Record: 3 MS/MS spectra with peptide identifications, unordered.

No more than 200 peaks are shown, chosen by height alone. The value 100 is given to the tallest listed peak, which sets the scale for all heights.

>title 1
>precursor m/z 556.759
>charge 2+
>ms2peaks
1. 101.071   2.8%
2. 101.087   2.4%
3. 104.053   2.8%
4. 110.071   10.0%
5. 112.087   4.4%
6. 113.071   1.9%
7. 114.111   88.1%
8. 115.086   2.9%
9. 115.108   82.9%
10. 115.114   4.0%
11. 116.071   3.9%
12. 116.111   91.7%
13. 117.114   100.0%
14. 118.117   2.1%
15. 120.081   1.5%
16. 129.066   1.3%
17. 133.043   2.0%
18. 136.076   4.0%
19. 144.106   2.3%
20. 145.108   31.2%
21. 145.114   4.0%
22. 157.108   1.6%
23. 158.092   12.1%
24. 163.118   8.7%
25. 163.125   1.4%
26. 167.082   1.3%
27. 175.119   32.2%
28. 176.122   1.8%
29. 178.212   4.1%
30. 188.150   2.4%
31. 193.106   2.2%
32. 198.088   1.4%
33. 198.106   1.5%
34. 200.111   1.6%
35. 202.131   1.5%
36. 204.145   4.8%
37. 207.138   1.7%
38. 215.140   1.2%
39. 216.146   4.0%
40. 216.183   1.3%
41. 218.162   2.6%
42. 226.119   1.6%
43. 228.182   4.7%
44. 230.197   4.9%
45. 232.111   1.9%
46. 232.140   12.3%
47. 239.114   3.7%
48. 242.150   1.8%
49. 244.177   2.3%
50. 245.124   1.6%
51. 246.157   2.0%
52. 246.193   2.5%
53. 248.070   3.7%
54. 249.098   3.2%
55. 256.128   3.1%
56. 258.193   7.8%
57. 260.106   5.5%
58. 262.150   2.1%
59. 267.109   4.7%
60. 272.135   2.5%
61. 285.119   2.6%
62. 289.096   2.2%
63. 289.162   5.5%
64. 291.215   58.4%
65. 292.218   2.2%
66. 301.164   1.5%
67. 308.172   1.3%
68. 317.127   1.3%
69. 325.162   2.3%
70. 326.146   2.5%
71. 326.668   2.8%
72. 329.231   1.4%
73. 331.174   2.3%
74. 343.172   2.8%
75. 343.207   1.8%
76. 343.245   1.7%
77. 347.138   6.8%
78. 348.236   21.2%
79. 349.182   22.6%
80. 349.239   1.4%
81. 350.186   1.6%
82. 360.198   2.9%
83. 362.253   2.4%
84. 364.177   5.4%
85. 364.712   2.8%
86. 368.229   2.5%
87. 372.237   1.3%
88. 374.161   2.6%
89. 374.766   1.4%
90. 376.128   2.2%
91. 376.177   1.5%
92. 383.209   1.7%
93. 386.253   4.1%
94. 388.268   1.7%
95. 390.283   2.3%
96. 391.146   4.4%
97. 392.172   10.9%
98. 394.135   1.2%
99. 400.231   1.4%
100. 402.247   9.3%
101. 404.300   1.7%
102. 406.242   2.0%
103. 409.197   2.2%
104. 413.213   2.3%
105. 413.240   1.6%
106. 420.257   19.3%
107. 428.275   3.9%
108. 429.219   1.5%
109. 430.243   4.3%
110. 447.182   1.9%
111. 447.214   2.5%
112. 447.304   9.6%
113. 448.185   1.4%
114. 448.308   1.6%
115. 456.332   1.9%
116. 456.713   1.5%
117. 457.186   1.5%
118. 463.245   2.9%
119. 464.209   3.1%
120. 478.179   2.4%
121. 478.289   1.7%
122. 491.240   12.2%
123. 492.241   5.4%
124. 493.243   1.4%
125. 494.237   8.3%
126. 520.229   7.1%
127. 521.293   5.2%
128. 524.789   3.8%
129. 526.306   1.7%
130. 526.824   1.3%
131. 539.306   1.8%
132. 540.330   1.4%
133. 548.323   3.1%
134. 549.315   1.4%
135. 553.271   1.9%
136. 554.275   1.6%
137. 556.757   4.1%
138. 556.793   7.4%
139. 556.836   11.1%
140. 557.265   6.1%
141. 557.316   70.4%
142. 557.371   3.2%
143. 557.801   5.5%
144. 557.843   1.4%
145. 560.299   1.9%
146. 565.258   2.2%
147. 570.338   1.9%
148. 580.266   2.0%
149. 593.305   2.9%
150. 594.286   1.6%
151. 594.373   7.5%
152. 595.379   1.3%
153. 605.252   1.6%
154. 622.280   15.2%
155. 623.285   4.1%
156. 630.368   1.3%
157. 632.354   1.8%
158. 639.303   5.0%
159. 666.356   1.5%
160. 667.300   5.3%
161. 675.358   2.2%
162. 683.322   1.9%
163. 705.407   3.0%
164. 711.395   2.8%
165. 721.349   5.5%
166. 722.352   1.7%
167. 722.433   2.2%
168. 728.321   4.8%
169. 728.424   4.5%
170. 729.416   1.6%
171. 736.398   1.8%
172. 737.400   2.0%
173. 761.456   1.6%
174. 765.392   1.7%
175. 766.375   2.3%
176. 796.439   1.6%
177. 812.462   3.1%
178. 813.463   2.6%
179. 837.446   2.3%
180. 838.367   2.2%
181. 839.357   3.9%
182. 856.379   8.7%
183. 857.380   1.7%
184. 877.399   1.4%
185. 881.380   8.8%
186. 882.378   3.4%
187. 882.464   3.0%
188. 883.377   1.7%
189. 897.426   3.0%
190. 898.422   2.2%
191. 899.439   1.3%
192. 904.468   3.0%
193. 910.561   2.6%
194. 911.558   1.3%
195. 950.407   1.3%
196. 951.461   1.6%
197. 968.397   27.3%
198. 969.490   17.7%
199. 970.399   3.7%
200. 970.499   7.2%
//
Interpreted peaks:
  101.071 imm. Q
  104.053 imm. M
  112.087 imm. R-NH3
  114.111 reporter ion
  115.108 reporter ion
  115.114 reporter ion
  116.111 reporter ion
  117.114 reporter ion
  118.117 reporter ion iso1
  133.043 imm. C(cam)
  145.108 tag ion
  157.108 y1-H2O
  158.092 y1-NH3
  175.119 y1
  176.122 y1 iso1
  204.145 a1
  232.140 b1
  317.127 MQG internal
  343.172 y3-NH3
  360.198 y3
  364.177 a2
  374.161 b2-H2O
  391.146 C[+57.0215]VM internal
  392.172 b2
  463.245 a3
  491.240 b3
  492.241 b3 iso1
  493.243 b3 iso2
  556.757 precursor 2+
  594.286 a4
  605.252 y5-NH3
  622.280 b4
  623.285 b4 iso1
  721.349 y6
  722.352 y6 iso1
  881.380 b6
  882.378 b6 iso1
  883.377 b6 iso2
Best hit: [+144.1021]-SC[+57.0215]VMMQGR (very strong, 99%)
Modified residues: an iTRAQ 4-plex tag on the N-terminus and carbamidomethylation on C2 | Backbone bonds with an ion: 7 of 7 | Protein: Purine nucleoside phosphorylase (Pnp2, Q9D8C9) | Residues: 92-99

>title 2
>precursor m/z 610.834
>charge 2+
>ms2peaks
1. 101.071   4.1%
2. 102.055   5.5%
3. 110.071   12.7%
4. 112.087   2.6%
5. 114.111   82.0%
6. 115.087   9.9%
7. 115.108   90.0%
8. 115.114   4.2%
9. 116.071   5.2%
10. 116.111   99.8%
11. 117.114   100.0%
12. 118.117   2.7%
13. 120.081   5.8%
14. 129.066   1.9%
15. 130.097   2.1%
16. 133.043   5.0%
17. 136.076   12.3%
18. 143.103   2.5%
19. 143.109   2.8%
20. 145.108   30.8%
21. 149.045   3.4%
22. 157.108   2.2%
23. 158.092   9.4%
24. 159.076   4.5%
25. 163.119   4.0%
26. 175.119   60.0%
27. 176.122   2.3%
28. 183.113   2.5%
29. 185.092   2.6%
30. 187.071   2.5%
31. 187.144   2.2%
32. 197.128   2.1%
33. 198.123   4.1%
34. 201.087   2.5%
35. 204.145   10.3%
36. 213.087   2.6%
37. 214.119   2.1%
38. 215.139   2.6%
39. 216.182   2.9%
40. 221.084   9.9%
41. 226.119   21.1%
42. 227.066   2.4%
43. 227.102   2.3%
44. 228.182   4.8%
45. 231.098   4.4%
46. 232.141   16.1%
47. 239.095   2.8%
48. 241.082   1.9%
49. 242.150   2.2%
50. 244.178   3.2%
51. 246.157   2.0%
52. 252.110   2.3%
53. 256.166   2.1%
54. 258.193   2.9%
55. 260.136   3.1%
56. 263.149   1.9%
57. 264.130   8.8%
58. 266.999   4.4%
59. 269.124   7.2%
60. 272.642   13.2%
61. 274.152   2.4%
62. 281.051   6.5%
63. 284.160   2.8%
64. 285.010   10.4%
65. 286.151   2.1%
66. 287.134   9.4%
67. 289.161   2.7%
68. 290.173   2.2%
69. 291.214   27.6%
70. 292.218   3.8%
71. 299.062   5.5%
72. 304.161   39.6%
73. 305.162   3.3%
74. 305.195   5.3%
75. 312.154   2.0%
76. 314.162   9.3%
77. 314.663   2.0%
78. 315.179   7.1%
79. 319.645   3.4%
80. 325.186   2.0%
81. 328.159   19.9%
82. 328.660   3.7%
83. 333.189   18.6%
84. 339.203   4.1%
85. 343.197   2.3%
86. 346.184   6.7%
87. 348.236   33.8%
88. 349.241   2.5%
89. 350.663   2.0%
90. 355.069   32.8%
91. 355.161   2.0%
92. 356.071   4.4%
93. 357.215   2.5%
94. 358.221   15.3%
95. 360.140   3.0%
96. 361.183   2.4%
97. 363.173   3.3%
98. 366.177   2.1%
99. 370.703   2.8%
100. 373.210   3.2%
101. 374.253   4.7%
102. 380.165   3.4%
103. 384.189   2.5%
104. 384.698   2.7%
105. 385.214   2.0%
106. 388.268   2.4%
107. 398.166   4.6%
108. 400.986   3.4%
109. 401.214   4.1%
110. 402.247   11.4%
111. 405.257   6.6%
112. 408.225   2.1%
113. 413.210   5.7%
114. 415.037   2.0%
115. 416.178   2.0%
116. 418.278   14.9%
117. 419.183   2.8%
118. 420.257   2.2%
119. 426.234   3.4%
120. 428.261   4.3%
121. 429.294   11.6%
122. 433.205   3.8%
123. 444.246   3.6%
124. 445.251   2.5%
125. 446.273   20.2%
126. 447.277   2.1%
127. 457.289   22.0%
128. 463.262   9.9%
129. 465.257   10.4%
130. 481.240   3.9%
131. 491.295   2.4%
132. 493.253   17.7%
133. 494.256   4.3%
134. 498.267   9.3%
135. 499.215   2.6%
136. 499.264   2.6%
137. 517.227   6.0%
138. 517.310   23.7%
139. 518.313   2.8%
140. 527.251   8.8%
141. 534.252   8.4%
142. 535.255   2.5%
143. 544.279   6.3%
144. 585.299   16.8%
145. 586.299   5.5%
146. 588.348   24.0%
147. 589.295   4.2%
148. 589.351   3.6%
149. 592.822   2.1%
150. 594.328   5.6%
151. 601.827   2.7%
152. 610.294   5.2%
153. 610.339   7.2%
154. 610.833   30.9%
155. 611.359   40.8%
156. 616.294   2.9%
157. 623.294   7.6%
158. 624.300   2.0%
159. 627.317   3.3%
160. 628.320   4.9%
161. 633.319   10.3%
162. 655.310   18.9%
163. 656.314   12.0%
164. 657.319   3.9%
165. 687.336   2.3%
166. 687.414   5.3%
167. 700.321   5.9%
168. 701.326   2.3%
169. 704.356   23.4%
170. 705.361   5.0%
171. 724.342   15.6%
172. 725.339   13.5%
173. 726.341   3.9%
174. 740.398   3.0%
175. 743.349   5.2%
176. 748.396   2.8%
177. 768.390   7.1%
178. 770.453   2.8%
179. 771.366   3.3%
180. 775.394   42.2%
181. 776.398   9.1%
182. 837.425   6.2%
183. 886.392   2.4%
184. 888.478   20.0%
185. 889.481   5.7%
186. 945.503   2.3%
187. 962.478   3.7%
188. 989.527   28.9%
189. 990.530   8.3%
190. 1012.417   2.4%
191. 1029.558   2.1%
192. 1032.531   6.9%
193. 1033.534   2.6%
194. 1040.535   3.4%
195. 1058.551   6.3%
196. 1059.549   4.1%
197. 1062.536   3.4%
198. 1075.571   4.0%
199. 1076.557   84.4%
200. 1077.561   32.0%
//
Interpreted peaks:
  102.055 imm. E
  112.087 imm. R-NH3
  114.111 reporter ion
  115.108 reporter ion
  115.114 reporter ion
  116.111 reporter ion
  117.114 reporter ion
  118.117 reporter ion iso1
  145.108 tag ion
  157.108 y1-H2O
  158.092 y1-NH3
  175.119 y1
  176.122 y1 iso1
  204.145 a1
  232.141 b1
  242.150 AAV internal
  256.166 LAA internal
  286.151 y2-H2O
  287.134 y2-NH3
  304.161 y2
  305.162 y2 iso1
  305.195 a2
  315.179 b2-H2O
  333.189 b2
  343.197 AAVT internal
  357.215 TLAA internal
  360.140 TEE internal
  416.178 y3-NH3
  418.278 a3
  428.261 b3-H2O
  433.205 y3
  446.273 b3
  447.277 b3 iso1
  517.227 y4-NH3
  517.310 b4
  518.313 b4 iso1
  534.252 y4
  535.255 y4 iso1
  588.348 b5
  589.351 b5 iso1
  601.827 precursor-H2O 2+
  610.833 precursor 2+
  616.294 y5-NH3
  633.319 y5
  687.336 y6-NH3
  687.414 b6
  704.356 y6
  705.361 y6 iso1
  770.453 b7-H2O
  775.394 y7
  776.398 y7 iso1
  888.478 y8
  889.481 y8 iso1
  989.527 y9
  990.530 y9 iso1
Best hit: [+144.1021]-STLAAVTEER (very strong, 99%)
Modified residues: an iTRAQ 4-plex tag on the N-terminus | Backbone bonds with an ion: 9 of 9 | Protein: Golgb1 protein (Golgb1, B2RWW2) | Residues: 738-747

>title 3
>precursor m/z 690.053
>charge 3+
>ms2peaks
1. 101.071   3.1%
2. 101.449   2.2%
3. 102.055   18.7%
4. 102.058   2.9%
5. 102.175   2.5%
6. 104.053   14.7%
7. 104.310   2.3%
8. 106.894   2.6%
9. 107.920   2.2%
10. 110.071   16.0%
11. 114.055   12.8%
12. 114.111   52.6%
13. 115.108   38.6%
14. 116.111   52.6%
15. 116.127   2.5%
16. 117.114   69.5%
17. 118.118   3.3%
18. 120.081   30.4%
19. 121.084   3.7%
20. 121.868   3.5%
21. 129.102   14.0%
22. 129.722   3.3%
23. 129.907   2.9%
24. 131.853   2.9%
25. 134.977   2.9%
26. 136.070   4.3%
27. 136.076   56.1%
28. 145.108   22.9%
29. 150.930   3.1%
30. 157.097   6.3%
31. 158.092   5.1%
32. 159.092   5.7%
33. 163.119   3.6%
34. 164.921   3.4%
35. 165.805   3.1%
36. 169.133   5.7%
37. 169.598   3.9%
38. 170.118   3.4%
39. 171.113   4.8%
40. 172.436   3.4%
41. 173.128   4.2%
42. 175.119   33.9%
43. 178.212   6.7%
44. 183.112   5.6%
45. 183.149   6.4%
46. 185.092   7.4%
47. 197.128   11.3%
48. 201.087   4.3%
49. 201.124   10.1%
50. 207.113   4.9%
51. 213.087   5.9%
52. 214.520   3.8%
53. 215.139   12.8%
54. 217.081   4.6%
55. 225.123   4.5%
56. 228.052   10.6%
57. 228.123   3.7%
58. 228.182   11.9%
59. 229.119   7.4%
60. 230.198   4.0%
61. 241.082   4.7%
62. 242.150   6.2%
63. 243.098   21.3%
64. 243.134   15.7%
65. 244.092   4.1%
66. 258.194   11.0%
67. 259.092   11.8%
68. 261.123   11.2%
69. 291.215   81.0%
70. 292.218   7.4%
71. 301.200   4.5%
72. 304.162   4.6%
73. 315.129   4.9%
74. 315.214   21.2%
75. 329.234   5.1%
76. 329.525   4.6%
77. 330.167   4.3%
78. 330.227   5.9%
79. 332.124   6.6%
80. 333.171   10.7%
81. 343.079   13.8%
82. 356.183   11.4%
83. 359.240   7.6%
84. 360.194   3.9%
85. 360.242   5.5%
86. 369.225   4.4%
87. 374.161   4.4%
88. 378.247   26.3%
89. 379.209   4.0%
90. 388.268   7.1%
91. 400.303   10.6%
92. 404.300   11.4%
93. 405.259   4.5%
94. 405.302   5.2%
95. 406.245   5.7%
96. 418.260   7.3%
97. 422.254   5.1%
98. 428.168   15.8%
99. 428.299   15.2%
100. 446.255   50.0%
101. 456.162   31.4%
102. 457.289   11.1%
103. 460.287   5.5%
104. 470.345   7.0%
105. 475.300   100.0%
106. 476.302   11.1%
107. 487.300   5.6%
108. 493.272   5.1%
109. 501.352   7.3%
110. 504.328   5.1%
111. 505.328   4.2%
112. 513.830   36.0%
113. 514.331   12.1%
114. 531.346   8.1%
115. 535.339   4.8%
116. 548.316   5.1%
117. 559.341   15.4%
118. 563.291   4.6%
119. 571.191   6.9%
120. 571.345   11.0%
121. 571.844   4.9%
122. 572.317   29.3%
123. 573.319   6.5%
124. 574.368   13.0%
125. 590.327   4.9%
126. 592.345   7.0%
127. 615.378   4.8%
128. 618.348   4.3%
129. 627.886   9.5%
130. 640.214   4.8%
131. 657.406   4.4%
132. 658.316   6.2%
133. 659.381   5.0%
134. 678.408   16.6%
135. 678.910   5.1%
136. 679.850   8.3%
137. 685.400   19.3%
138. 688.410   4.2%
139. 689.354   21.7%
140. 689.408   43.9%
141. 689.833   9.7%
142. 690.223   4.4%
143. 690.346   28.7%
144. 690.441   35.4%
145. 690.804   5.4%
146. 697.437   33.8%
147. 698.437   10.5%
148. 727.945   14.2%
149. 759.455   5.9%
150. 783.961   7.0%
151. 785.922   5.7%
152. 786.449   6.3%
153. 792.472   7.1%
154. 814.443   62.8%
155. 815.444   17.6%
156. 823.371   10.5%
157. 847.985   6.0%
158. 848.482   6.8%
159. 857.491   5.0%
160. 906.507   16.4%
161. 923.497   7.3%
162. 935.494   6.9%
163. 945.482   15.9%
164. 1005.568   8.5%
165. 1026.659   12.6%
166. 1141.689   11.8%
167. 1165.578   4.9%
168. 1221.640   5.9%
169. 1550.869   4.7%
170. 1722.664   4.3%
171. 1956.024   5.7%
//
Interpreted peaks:
  101.071 imm. Q
  102.055 imm. E
  114.111 reporter ion
  115.108 reporter ion
  116.111 reporter ion
  117.114 reporter ion
  118.118 reporter ion iso1
  145.108 tag ion
  158.092 y1-NH3
  175.119 y1
  243.098 b2
  356.183 b3
  359.240 y3
  487.300 y4
  513.830 y8 2+
  514.331 y8 2+ iso1
  571.345 y9 2+
  571.844 y9 2+ iso1
  627.886 y10 2+
  678.408 y11 2+
  678.910 y11 2+ iso1
  697.437 y6
  698.437 y6 iso1
  727.945 y12 2+
  783.961 y13-NH3 2+
  792.472 y13 2+
  847.985 y14-H2O 2+
  848.482 y14-NH3 2+
  1026.659 y8
  1141.689 y9
Best hit: [+42.0106]-AELEEVTLDGK[+144.1021]PLQALR (very strong, 99%)
Modified residues: acetylation on the N-terminus and an iTRAQ 4-plex tag on K11 | Backbone bonds with an ion: 12 of 16 | Protein: Apoptotic chromatin condensation inducer in the nucleus (Acin1, Q9JIX8) | Residues: 60-76

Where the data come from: Biological source: Mus musculus. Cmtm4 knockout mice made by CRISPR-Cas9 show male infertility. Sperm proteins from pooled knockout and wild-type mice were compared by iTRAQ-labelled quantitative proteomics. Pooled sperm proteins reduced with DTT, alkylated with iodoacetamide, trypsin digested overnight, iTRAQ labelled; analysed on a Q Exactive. Recorded for this sample: material: sperm; itraq mix: Cmtm4 knockout and wild type. Digestion enzyme: trypsin. Data were collected on Q Exactive.